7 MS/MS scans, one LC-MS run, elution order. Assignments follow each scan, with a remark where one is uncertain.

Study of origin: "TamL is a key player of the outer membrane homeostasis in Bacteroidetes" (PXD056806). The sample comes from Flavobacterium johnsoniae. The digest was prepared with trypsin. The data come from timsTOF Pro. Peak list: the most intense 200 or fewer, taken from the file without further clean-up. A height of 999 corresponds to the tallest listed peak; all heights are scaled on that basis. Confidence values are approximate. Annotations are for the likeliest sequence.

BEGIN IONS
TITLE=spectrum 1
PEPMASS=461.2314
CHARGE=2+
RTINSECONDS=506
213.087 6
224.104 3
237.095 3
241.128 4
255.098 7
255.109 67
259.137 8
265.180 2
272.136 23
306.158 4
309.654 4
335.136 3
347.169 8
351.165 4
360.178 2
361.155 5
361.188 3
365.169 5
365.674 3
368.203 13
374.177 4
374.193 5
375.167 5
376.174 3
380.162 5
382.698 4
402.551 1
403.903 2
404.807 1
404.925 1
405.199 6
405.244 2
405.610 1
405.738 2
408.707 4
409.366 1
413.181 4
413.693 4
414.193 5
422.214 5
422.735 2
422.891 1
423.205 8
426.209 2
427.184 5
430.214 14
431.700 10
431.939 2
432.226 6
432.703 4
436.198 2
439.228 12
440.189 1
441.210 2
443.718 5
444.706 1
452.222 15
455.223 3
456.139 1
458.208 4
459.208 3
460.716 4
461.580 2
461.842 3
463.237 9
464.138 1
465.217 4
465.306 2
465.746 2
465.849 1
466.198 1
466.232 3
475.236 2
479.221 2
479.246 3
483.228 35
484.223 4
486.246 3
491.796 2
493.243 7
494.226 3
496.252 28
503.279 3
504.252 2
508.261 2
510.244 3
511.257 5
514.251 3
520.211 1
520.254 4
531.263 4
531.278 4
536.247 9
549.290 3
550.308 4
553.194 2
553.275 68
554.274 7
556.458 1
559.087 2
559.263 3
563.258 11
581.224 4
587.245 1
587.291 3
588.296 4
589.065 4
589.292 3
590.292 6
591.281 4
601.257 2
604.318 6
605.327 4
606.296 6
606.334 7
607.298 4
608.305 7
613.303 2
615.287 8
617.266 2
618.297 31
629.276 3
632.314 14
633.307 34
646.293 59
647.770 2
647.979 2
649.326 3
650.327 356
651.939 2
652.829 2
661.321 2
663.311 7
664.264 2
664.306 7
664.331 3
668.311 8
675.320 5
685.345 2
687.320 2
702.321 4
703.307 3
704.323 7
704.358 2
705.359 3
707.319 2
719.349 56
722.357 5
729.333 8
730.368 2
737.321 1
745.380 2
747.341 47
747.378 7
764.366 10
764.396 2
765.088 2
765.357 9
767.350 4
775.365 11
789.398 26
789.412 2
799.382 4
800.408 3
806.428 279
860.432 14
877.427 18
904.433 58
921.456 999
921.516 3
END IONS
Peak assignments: 255.109 b2-NH3, 259.137 y2-NH3, 272.136 b2, 365.169 b7-H2O^2, 365.674 b7-H2O^2 isotope, 368.203 internal-RPGG, 374.177 b7^2, 375.167 internal-PGGY, 376.174 internal-PGGY isotope, 426.209 b4, 439.228 y3, 452.222 precursor-H2O^2, 465.217 b5-H2O, 479.221 y4-NH3, 483.228 b5, 496.252 y4, 536.247 y5-NH3, 553.275 y5, 554.274 y5 isotope, 618.297 a6, 629.276 b6-NH3, 632.314 y6-H2O, 633.307 y6-NH3, 646.293 b6, 650.327 y6, 719.349 a7, 729.333 b7-H2O, 747.341 b7, 789.398 y7-NH3, 806.428 y7, 921.456 precursor
Candidates, best first:
#1 DRPGGYTR (confidence 99%)

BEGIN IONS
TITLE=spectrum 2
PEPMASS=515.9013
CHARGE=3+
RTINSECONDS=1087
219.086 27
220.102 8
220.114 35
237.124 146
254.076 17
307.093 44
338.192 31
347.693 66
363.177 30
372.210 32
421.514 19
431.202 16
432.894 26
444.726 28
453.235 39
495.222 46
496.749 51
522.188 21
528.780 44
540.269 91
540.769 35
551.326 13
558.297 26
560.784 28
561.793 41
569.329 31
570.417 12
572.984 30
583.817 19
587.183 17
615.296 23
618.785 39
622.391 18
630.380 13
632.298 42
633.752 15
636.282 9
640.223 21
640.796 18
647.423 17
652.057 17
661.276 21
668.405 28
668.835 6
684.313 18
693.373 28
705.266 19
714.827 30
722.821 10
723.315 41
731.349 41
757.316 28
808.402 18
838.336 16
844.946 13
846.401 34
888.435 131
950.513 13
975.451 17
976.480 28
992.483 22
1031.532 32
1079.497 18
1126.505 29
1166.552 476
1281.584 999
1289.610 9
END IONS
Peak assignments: 237.124 a2, 338.192 y5-H2O^2, 444.726 y7-NH3^2, 453.235 y7^2, 496.749 y8^2, 540.269 y9^2, 540.769 y9^2 isotope, 632.298 y11-H2O^2, 693.373 y5, 722.821 y12^2, 731.349 internal-PN[Deamidated]FTNR, 808.402 y6, 888.435 y7-NH3, 975.451 y8-NH3, 992.483 y8, 1166.552 y10, 1281.584 y11
Candidates, best first:
#1 TYDSSSPN[Deamidated]FTNRR (confidence 75%)
#2 TYDSSSPNFTN[Deamidated]RR (confidence 20%)
Same sequence; the site is what is uncertain.

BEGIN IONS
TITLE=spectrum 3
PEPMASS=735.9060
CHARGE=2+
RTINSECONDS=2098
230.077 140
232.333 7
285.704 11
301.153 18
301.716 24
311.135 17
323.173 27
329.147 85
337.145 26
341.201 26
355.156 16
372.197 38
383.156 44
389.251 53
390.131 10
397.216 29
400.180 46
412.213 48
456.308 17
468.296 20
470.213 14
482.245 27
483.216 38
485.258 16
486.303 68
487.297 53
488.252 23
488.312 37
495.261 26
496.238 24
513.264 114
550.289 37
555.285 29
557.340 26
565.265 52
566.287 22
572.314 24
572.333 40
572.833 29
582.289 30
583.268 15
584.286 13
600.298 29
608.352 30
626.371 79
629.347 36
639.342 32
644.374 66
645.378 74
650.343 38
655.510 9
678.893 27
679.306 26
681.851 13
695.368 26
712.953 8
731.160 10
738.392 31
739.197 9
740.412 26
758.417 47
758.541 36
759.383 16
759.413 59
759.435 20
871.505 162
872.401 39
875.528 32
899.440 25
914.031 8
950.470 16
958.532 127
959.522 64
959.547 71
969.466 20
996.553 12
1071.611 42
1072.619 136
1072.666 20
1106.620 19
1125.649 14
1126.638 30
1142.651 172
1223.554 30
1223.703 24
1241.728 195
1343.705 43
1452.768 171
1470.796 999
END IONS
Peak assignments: 230.077 b2, 301.153 a3, 311.135 b3-H2O, 329.147 b3, 383.156 b4-NH3, 389.251 y3, 400.180 b4, 468.296 y4-H2O, 486.303 y4, 495.261 b5-H2O, 496.238 b5-NH3, 513.264 b5, 557.340 y5, 582.289 b6-H2O, 583.268 b6-NH3, 600.298 b6, 626.371 y6-H2O, 644.374 y6, 695.368 b7-H2O, 740.412 y7-H2O, 758.417 y7, 871.505 y8, 958.532 y9, 1071.611 y10, 1142.651 y11, 1223.703 y12-H2O, 1241.728 y12, 1470.796 precursor
Candidates, best first:
#1 NN[Deamidated]VALSLNSAPNKK (confidence 85%)

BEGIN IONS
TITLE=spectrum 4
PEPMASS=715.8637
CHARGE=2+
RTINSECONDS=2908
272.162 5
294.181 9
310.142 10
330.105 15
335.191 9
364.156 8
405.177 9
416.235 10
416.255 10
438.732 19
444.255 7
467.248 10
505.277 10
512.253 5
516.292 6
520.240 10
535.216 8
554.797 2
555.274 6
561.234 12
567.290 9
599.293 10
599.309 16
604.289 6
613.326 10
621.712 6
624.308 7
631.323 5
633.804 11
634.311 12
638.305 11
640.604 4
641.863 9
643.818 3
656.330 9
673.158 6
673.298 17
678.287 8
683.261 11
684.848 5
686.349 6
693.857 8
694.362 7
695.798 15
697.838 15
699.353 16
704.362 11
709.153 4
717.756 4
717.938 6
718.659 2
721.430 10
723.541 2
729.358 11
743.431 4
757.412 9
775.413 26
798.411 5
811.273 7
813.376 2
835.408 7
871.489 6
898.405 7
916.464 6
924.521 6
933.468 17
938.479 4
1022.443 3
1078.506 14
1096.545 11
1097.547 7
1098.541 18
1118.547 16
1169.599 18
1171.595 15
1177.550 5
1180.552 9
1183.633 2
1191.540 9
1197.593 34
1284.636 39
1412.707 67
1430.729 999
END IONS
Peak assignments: 335.191 y3, 438.732 b8^2, 467.248 b9^2, 516.292 b4, 555.274 y5, 599.309 b11^2, 633.804 b12-H2O^2, 634.311 b12-NH3^2, 638.305 y6-H2O, 656.330 y6, 704.362 b6, 757.412 b7-H2O, 775.413 b7, 898.405 y9-NH3, 916.464 b9-NH3, 933.468 b9, 1078.506 y10, 1096.545 b10, 1097.547 b10 isotope, 1169.599 a11, 1180.552 b11-NH3, 1197.593 b11, 1284.636 b12, 1430.729 precursor
Candidates, best first:
#1 RVPYSTATGYTSK (confidence 90%)

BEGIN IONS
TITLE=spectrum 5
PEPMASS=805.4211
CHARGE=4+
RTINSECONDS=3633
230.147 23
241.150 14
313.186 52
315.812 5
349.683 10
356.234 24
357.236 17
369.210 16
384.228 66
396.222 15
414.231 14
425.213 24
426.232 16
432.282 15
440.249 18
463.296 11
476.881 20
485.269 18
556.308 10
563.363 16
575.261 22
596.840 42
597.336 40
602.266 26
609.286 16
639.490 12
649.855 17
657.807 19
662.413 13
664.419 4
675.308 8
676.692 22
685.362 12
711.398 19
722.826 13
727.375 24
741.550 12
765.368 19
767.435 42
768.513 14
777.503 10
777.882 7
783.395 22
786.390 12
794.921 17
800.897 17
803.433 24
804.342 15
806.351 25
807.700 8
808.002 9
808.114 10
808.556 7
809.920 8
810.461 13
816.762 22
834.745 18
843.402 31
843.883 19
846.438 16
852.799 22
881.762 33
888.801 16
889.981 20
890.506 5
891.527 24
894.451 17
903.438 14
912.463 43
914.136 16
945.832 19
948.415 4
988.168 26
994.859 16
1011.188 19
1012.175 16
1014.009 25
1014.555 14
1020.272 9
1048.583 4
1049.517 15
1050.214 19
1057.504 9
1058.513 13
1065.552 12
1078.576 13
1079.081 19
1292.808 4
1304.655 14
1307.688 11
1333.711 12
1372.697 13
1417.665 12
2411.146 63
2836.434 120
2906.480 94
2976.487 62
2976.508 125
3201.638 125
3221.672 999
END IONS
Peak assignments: 230.147 y2-H2O, 313.186 b4, 384.228 b5, 485.269 b6, 556.308 b7, 596.840 y11^2, 662.413 y6, 676.692 y18^3, 685.362 b8, 767.435 y14^2, 843.402 b16^2, 890.506 y8, 945.832 y25^3, 1014.009 b19^2, 1014.555 y18^2, 1057.504 b20^2, 1078.576 y19^2, 1079.081 y19^2 isotope, 1307.688 y12, 2906.480 y26
Candidates, best first:
#1 AGLAATAESYKQHNQDLIN[Deamidated]SSKDLTVLTTK (confidence 85%)

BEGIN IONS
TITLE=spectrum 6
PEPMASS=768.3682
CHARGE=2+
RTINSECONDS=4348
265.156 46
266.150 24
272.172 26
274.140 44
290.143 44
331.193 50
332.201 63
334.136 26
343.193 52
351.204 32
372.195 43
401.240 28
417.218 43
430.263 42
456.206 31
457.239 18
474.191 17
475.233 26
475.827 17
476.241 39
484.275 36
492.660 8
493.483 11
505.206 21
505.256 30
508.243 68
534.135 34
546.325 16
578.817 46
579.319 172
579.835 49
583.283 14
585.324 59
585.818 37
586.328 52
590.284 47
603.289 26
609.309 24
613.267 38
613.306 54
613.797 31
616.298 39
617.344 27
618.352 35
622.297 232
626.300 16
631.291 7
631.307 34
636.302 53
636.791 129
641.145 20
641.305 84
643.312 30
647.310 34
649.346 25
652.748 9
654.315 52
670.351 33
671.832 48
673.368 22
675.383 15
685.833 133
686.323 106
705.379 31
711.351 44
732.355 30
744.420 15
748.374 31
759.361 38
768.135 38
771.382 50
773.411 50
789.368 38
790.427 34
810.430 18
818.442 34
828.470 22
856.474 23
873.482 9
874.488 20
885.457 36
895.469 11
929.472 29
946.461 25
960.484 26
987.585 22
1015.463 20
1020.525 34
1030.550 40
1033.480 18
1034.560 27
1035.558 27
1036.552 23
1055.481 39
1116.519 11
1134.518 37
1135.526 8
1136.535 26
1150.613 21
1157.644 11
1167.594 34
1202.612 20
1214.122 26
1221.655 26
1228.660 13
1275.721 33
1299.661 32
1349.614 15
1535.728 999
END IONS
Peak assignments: 265.156 y2, 334.136 b3, 508.243 b10-H2O^2, 590.284 y5, 636.302 b12^2, 641.305 b6, 647.310 y6, 685.833 b13^2, 748.374 y7, 759.361 precursor-H2O^2, 946.461 b9, 1015.463 b10-H2O, 1033.480 b10, 1116.519 b11-H2O, 1134.518 b11, 1135.526 b11 isotope, 1202.612 y11, 1535.728 precursor
Candidates, best first:
#1 DFAGIHFTGSTHVF (confidence 85%)

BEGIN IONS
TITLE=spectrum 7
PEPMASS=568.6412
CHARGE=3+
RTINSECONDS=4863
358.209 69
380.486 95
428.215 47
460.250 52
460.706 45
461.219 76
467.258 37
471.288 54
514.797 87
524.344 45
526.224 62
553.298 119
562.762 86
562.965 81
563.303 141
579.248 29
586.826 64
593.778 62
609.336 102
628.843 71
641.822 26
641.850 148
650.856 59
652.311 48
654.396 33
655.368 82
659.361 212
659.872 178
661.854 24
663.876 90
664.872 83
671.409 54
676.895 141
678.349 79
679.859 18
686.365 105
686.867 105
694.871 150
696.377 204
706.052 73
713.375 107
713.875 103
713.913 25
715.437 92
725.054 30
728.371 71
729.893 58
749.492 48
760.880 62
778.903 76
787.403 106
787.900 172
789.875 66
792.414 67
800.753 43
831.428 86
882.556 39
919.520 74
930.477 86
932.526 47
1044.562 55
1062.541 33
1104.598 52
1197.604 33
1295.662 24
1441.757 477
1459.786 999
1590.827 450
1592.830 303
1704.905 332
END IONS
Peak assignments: no assignments
Candidates, best first: no confident match